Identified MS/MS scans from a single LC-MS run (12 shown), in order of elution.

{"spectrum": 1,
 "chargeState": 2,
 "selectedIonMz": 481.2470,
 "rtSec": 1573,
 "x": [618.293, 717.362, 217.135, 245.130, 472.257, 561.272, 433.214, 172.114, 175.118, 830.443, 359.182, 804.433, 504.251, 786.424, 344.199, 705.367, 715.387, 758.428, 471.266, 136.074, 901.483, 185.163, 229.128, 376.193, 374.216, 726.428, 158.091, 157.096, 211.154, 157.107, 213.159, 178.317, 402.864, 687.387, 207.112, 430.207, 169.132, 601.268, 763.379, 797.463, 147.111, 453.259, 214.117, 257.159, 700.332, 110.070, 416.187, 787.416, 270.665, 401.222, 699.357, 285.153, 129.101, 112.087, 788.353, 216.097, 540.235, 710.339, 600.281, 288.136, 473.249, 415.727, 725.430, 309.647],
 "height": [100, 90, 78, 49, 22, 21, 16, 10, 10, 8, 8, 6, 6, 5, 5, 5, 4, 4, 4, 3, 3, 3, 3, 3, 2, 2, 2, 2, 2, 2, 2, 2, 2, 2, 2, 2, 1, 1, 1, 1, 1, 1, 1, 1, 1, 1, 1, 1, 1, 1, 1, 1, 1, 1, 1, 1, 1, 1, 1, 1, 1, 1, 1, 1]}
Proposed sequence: MLVGGAGGSGR, confident, 99%
Molecular formula: C38H68N14O13S
Bond coverage: 8 of 10
Observed mass: 960.479 Da
Labelled peaks:
* 618.293 = y8
* 717.362 = y9
* 217.135 = a2
* 245.130 = b2
* 561.272 = y7
* 433.214 = y5
* 175.118 = y1
* 830.443 = y10
* 359.182 = y9 2+
* 504.251 = y6
* 344.199 = b3
* 185.163 = internal-LV-CO
* 376.193 = y4
* 158.091 = y1-NH3
* 157.096 = internal-VG
* 157.107 = y1-H2O
* 213.159 = internal-LV
* 601.268 = y8-NH3
* 214.117 = internal-VGG
* 700.332 = y9-NH3
* 416.187 = y5-NH3
* 401.222 = b4
* 699.357 = y9-H2O
* 285.153 = internal-VGGA
* 129.101 = internal-VG-CO
* 112.087 = imm. R-NH3
* 600.281 = y8-H2O
* 415.727 = y10 2+
* 309.647 = y8 2+

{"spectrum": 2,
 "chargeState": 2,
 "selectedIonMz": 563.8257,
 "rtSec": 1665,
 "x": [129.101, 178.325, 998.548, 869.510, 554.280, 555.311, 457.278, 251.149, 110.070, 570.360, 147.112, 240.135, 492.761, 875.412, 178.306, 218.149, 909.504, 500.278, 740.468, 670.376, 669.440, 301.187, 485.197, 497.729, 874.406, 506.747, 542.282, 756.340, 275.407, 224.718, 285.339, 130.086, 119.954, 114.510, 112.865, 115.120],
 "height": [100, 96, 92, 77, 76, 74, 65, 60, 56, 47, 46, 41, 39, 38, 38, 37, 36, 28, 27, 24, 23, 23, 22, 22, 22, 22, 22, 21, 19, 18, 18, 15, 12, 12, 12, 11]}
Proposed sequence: KEEAVLPAAAK, confident, 99%
Molecular formula: C50H87N13O16
Bond coverage: 8 of 10
Observed mass: 1125.637 Da
Labelled peaks:
* 129.101 = y1-H2O
* 998.548 = y10
* 869.510 = y9
* 555.311 = prec-NH3 2+
* 457.278 = y5
* 570.360 = y6
* 147.112 = y1
* 240.135 = b2-H2O
* 218.149 = y2
* 909.504 = b9
* 740.468 = y8
* 670.376 = b6
* 669.440 = y7
* 130.086 = y1-NH3

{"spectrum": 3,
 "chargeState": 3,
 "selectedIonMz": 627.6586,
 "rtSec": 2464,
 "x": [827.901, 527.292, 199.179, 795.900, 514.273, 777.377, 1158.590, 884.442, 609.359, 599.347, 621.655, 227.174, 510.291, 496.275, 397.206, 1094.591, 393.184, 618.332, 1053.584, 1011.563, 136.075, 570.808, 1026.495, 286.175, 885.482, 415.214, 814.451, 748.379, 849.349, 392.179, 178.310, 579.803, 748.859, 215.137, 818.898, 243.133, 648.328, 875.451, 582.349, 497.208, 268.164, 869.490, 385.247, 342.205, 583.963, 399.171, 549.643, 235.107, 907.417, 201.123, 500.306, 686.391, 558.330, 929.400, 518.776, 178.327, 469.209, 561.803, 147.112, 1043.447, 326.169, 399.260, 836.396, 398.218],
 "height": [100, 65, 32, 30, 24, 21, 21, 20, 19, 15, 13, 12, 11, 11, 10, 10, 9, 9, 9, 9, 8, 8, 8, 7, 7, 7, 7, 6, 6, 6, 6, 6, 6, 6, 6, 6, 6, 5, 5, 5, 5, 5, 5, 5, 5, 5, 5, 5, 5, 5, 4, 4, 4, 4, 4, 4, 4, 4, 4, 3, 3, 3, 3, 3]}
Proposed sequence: LLTGNSHPELAQM(ox)VAQR, fairly confident, 90%
Molecular formula: C79H133N25O26S
Bond coverage: 7 of 16
Observed mass: 1879.954 Da
Labelled peaks:
* 827.901 = y15 2+
* 199.179 = a2
* 795.900 = y15-CH4SO 2+
* 777.377 = y14 2+
* 1158.590 = y10
* 884.442 = y16 2+
* 621.655 = prec-H2O 3+
* 227.174 = b2
* 1094.591 = y10-CH4SO
* 748.379 = y6
* 579.803 = y10 2+
* 748.859 = y13 2+
* 818.898 = y15-H2O 2+
* 648.328 = y11 2+
* 875.451 = y16-H2O 2+
* 385.247 = b4

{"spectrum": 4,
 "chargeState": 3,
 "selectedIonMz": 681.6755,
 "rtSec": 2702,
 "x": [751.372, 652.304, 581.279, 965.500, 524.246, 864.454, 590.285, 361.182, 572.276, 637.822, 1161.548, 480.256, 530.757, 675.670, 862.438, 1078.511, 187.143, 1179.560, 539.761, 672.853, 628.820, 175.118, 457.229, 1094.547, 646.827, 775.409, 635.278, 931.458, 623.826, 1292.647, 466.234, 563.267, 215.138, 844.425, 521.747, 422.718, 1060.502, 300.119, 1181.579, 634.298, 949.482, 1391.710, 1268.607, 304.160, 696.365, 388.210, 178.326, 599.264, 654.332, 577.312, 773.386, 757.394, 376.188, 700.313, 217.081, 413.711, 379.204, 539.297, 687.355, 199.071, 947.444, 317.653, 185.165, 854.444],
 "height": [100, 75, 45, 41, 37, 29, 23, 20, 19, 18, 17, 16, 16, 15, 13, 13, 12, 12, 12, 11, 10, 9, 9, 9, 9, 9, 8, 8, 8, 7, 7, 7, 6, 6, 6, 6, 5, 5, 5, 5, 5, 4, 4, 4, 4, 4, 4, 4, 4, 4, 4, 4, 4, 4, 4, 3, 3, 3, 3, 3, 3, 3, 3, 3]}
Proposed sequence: TLGHAPPTSSETLVQYGER, confident, 99%
Molecular formula: C88H139N25O31
Bond coverage: 14 of 18
Observed mass: 2042.005 Da
Labelled peaks:
* 751.372 = y6
* 652.304 = y5
* 581.279 = b12-H2O 2+
* 965.500 = y8
* 524.246 = y4
* 864.454 = y7
* 590.285 = b12 2+
* 361.182 = y3
* 637.822 = b13-H2O 2+
* 1161.548 = b12-H2O
* 480.256 = b5
* 530.757 = b11-H2O 2+
* 675.670 = prec-H2O 3+
* 862.438 = b9
* 1078.511 = b11
* 187.143 = a2
* 1179.560 = b12
* 539.761 = b11 2+
* 175.118 = y1
* 1094.547 = y9
* 646.827 = b13 2+
* 775.409 = b8
* 635.278 = y5-NH3
* 931.458 = b10-H2O
* 1292.647 = b13
* 466.234 = b10-H2O 2+
* 215.138 = b2
* 844.425 = b9-H2O
* 422.718 = b9-H2O 2+
* 1060.502 = b11-H2O
* 1181.579 = y10
* 634.298 = y5-H2O
* 949.482 = b10
* 1391.710 = b14
* 1268.607 = y11
* 304.160 = y2
* 696.365 = b14 2+
* 388.210 = b8 2+
* 599.264 = internal-PPTSSE
* 577.312 = b6
* 773.386 = y14-H2O 2+
* 757.394 = b8-H2O
* 376.188 = y6 2+
* 217.081 = internal-SE
* 379.204 = b8-H2O 2+
* 687.355 = b14-H2O 2+
* 199.071 = internal-SE-H2O
* 317.653 = y5-H2O 2+

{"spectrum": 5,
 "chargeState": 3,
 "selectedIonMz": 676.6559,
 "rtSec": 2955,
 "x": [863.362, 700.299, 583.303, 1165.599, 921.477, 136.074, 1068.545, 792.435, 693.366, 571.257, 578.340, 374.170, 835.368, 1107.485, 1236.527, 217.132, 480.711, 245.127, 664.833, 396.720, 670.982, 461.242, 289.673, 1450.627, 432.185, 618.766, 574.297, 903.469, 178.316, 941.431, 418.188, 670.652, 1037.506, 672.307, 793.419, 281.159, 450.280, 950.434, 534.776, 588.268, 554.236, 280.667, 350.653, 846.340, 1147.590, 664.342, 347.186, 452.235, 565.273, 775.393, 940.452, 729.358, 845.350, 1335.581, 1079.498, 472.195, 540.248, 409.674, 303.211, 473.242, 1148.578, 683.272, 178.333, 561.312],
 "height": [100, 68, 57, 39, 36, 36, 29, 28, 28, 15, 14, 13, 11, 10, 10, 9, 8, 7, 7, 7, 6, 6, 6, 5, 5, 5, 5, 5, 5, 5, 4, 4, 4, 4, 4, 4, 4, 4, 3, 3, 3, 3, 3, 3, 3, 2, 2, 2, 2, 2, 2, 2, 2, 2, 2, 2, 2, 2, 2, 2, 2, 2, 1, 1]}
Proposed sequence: RQNGDEYPFEVDQFRK, confident, 99%
Molecular formula: C89H130N26O29
Bond coverage: 11 of 15
Observed mass: 2026.946 Da
Labelled peaks:
* 863.362 = b7
* 700.299 = b6
* 583.303 = y9 2+
* 1165.599 = y9
* 921.477 = y7
* 136.074 = imm. Y
* 1068.545 = y8
* 792.435 = y6
* 693.366 = y5
* 571.257 = b5
* 578.340 = y4
* 374.170 = internal-PFE
* 835.368 = a7
* 1107.485 = b9
* 1236.527 = b10
* 217.132 = y3-NH3 2+
* 480.711 = b8 2+
* 245.127 = internal-PF
* 664.833 = y10 2+
* 396.720 = y6 2+
* 670.982 = prec-NH3 3+
* 461.242 = y7 2+
* 289.673 = y4 2+
* 1450.627 = b12
* 432.185 = b7 2+
* 618.766 = b10 2+
* 574.297 = y9-H2O 2+
* 903.469 = y7-H2O
* 941.431 = b15 2+
* 670.652 = prec-H2O 3+
* 672.307 = a6
* 281.159 = y4-NH3 2+
* 450.280 = y3
* 534.776 = y8 2+
* 588.268 = internal-PFEVD
* 350.653 = b6 2+
* 846.340 = b7-NH3
* 1147.590 = y9-H2O
* 347.186 = y5 2+
* 452.235 = y7-H2O 2+
* 729.358 = y11 2+
* 845.350 = b7-H2O
* 472.195 = b8-NH3 2+
* 303.211 = y2
* 473.242 = internal-PFEV
* 1148.578 = y9-NH3
* 683.272 = b6-NH3
* 561.312 = y4-NH3

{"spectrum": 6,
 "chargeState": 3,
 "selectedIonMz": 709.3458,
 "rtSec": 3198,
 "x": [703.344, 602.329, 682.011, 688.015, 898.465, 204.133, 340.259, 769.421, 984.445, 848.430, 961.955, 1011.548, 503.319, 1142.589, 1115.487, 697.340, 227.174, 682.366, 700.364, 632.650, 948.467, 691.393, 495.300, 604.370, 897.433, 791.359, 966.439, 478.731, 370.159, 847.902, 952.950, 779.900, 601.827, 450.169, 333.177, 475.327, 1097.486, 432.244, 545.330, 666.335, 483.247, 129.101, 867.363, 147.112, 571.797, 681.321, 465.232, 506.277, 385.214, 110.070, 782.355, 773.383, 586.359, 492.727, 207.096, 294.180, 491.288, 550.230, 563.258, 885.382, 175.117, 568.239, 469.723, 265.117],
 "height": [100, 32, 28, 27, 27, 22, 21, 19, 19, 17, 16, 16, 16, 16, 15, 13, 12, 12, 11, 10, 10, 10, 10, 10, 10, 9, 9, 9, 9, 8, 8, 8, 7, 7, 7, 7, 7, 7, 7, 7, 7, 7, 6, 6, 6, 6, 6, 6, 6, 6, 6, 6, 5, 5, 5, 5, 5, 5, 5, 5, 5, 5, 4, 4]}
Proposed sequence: ETAEHIM(ox)GVMIESHLVEGK, confident, 99%
Molecular formula: C90H148N24O31S2
Bond coverage: 15 of 18
Observed mass: 2125.016 Da
Labelled peaks:
* 703.344 = prec-H2O 3+
* 688.015 = prec-CH4SO 3+
* 898.465 = y8
* 204.133 = y2
* 769.421 = y7
* 984.445 = b9
* 848.430 = y15 2+
* 961.955 = b17 2+
* 1011.548 = y9
* 1142.589 = y10
* 1115.487 = b10
* 632.650 = y17 3+
* 948.467 = y17 2+
* 897.433 = b16 2+
* 791.359 = b14 2+
* 966.439 = b9-H2O
* 847.902 = b15 2+
* 952.950 = b17-H2O 2+
* 779.900 = y14 2+
* 333.177 = y3
* 1097.486 = b10-H2O
* 432.244 = y4
* 545.330 = y5
* 666.335 = y18 3+
* 129.101 = y1-H2O
* 867.363 = b8-H2O
* 147.112 = y1
* 571.797 = y10 2+
* 681.321 = b6
* 506.277 = y9 2+
* 385.214 = y7 2+
* 110.070 = imm. H
* 782.355 = b14-H2O 2+
* 492.727 = b9 2+
* 550.230 = b5-H2O
* 885.382 = b8
* 568.239 = b5

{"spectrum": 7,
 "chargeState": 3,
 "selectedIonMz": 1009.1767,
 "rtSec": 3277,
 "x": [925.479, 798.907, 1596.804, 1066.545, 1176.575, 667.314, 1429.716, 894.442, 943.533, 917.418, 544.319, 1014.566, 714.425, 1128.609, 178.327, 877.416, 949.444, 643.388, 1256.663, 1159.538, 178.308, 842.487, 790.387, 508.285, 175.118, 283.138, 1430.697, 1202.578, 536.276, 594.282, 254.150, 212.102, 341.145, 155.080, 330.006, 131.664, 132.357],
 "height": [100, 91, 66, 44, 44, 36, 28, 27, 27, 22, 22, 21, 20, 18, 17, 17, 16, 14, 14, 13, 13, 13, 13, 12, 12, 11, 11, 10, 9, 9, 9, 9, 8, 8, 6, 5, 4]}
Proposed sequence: QVPQQGQQPGGAPGVPNEQNATQAVQQLR, fairly confident, 90%
Molecular formula: C126H205N43O44
Bond coverage: 12 of 28
Observed mass: 3024.508 Da
Labelled peaks:
* 925.479 = y17 2+
* 798.907 = y14 2+
* 1596.804 = y14
* 1066.545 = y21 2+
* 1176.575 = b12
* 667.314 = internal-PQQGQQ
* 1429.716 = b15
* 894.442 = b8
* 943.533 = y8
* 544.319 = y4
* 1014.566 = y9
* 714.425 = y6
* 1128.609 = y10
* 877.416 = b8-NH3
* 643.388 = y5
* 1256.663 = y11
* 1159.538 = b12-NH3
* 842.487 = y7
* 790.387 = y14-NH3 2+
* 175.118 = y1
* 283.138 = internal-QPG
* 254.150 = internal-PGV
* 212.102 = internal-PN
* 341.145 = internal-PNE
* 155.080 = internal-PG

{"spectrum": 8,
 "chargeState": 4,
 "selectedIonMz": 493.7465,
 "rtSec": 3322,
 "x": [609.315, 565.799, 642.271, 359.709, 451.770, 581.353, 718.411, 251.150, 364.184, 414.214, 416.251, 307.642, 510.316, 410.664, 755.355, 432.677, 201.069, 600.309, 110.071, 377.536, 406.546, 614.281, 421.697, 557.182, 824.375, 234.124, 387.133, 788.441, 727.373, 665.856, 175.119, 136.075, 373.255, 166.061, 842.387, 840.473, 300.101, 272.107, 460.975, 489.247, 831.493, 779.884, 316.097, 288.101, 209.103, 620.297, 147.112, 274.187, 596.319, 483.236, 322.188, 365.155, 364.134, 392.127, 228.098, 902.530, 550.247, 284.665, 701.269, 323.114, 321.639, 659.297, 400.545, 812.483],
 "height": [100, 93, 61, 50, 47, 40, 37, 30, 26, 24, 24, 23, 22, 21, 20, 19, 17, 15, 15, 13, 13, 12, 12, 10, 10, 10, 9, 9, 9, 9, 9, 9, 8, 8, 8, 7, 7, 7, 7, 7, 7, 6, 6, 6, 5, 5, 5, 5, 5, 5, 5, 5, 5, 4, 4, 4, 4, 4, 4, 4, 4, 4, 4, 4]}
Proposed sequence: IHYC(nem)ISC(nem)AIHAHVVR, confident, 99%
Molecular formula: C88H134N26O22S2
Bond coverage: 14 of 14
Observed mass: 1970.957 Da
Labelled peaks:
* 609.315 = y10 2+
* 565.799 = y9 2+
* 642.271 = b4
* 359.709 = y6 2+
* 451.770 = y8 2+
* 581.353 = y5
* 718.411 = y6
* 251.150 = b2
* 414.214 = b3
* 416.251 = y7 2+
* 510.316 = y4
* 755.355 = b5
* 600.309 = y10-H2O 2+
* 110.071 = imm. H
* 377.536 = y9 3+
* 406.546 = y10 3+
* 421.697 = b6 2+
* 824.375 = b6-H2O
* 387.133 = internal-SC(nem)A
* 665.856 = y11 2+
* 175.119 = y1
* 136.075 = imm. Y
* 373.255 = y3
* 842.387 = b6
* 300.101 = internal-C(nem)A
* 272.107 = internal-C(nem)A-CO
* 489.247 = prec-H2O 4+
* 831.493 = y7
* 779.884 = y12 2+
* 316.097 = internal-SC(nem)
* 288.101 = internal-SC(nem)-CO
* 209.103 = internal-HA
* 620.297 = y14 3+
* 274.187 = y2
* 322.188 = internal-AIH
* 364.134 = internal-YC(nem)-CO
* 392.127 = internal-YC(nem)
* 902.530 = y8
* 550.247 = internal-C(nem)AIH
* 321.639 = b4 2+

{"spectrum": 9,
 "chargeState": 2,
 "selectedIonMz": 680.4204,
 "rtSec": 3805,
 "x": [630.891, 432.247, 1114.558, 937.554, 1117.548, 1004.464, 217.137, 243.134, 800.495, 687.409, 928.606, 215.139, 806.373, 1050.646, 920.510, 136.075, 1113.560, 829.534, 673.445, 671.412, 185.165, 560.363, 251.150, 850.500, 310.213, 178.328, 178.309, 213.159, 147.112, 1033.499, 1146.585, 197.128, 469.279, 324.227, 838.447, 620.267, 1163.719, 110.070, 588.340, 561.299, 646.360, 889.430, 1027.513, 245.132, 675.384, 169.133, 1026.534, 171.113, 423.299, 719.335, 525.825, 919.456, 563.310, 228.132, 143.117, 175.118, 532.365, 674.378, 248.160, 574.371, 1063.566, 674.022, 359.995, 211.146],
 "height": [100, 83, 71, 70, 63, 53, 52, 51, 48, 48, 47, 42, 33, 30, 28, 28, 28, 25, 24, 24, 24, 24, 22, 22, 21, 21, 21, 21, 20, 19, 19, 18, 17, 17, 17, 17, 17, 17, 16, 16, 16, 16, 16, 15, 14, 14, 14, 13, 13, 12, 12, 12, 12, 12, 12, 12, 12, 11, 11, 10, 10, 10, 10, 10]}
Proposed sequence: VPILHIVGVPSTK, confident, 99%
Molecular formula: C64H110N16O16
Bond coverage: 11 of 12
Observed mass: 1358.826 Da
Labelled peaks:
* 630.891 = y12 2+
* 432.247 = y4
* 937.554 = y9
* 800.495 = y8
* 687.409 = y7
* 928.606 = b9
* 1050.646 = y10
* 920.510 = y9-NH3
* 829.534 = b8
* 673.445 = b6
* 671.412 = prec-H2O 2+
* 185.165 = internal-IV-CO
* 560.363 = b5
* 251.150 = internal-LH
* 310.213 = b3
* 213.159 = internal-IV
* 147.112 = y1
* 197.128 = b2
* 469.279 = y9 2+
* 1163.719 = y11
* 110.070 = imm. H
* 588.340 = y6
* 169.133 = a2
* 423.299 = b4
* 525.825 = y10 2+
* 532.365 = a5
* 248.160 = y2
* 574.371 = internal-PILHI
* 211.146 = internal-PI

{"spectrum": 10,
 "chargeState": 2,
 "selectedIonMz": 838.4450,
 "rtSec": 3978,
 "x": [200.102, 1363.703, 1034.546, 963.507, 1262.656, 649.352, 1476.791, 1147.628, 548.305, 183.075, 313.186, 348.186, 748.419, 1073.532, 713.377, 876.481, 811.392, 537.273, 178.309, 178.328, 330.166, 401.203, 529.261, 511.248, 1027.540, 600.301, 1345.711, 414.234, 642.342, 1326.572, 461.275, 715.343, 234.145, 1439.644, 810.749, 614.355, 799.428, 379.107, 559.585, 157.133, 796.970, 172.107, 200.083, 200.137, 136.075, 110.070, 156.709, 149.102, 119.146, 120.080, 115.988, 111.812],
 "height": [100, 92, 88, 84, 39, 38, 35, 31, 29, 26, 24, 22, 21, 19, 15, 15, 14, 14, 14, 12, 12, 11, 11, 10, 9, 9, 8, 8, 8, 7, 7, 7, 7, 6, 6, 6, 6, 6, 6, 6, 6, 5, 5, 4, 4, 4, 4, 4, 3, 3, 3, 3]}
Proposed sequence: AQITDLASQVTSLNSK, confident, 99%
Molecular formula: C70H122N20O27
Bond coverage: 13 of 15
Observed mass: 1674.875 Da
Labelled peaks:
* 200.102 = b2
* 1363.703 = y13
* 1034.546 = y10
* 963.507 = y9
* 1262.656 = y12
* 649.352 = y6
* 1476.791 = y14
* 1147.628 = y11
* 548.305 = y5
* 183.075 = b2-NH3
* 313.186 = b3
* 348.186 = y3
* 748.419 = y7
* 713.377 = b7
* 876.481 = y8
* 330.166 = internal-ITD
* 401.203 = internal-TDLA
* 529.261 = b5
* 511.248 = b5-H2O
* 1027.540 = b10
* 414.234 = b4
* 642.342 = b6
* 461.275 = y4
* 234.145 = y2
* 172.107 = a2

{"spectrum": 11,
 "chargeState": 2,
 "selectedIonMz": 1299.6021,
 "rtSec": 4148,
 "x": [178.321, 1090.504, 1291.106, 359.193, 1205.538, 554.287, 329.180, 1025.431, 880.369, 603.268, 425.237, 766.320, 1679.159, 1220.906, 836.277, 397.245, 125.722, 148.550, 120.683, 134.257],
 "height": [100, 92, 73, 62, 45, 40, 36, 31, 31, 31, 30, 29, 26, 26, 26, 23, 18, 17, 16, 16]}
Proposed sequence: QSLIEFQQYQQDPINYDEPDK, fairly confident, 90%
Molecular formula: C115H168N28O41
Bond coverage: 7 of 20
Observed mass: 2597.190 Da
Labelled peaks:
* 1090.504 = y9
* 1291.106 = prec-NH3 2+
* 359.193 = y3
* 1205.538 = y10
* 554.287 = b5-NH3
* 329.180 = b3
* 880.369 = y7
* 603.268 = y5
* 425.237 = b4-NH3
* 766.320 = y6

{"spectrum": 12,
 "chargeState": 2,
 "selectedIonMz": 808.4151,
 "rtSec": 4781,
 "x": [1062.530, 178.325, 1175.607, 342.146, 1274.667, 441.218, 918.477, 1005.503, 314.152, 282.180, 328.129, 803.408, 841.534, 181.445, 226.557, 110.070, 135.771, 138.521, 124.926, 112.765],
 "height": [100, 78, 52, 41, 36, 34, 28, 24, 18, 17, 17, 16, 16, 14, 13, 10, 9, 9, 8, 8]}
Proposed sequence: IC(nem)VIGSGSWGTALAR, fairly confident, 90%
Molecular formula: C71H114N20O21S
Bond coverage: 5 of 14
Observed mass: 1614.816 Da
Labelled peaks:
* 1062.530 = y11
* 1175.607 = y12
* 342.146 = b2
* 1274.667 = y13
* 441.218 = b3
* 918.477 = y9
* 1005.503 = y10
* 314.152 = a2
* 328.129 = internal-C(nem)V

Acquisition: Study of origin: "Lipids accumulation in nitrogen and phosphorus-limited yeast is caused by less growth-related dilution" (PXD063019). The study covers Yarrowia lipolytica and Rhodotorula toruloides. Recorded for this sample: strain: IFO0880; material: cells; method: label-free data-dependent acquisition, Orbitrap Fusion Lumos. Digestion protease: trypsin. For these spectra the fragmentation method was HCD.